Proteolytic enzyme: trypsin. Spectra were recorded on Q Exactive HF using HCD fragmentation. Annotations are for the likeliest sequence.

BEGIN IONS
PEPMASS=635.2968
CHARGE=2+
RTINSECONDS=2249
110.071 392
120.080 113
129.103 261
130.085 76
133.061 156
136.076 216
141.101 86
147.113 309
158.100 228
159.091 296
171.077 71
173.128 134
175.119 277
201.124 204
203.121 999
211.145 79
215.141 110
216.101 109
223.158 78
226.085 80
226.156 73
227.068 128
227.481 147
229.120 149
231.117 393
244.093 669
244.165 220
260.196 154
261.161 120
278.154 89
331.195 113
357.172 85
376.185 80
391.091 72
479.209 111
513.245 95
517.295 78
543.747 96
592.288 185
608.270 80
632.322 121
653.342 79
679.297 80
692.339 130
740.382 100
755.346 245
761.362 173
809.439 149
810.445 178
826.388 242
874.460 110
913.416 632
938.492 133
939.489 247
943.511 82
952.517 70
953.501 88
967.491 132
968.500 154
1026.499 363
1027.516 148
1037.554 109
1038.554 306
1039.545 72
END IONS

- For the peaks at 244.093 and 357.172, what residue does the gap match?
  Between the peaks lies a gap of 113.079, matching leucine or isoleucine (L/I), for which the residue mass is 113.084.

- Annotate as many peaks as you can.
  244.093 = b2 | 913.416 = y8 | 1026.499 = y9 | 175.119 = y1 | 755.346 = y6 | 826.388 = y7 | 136.076 = Y immonium | 592.288 = y5 | 227.068 = b2-NH3 | 479.209 = y4 | 216.101 = a2 | 357.172 = b3 | 226.085 = b2-H2O

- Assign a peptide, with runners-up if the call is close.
  DQLSAYLC[Carbamidomethyl]GSR (prob. 0.99)

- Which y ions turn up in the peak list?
  y1, y4, y5, y6, y7, y8 and y9.

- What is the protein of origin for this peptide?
  Chromosome 23 C6orf132 homolog (C23H6orf132, A0A3Q1LLX1), residues 470 to 480.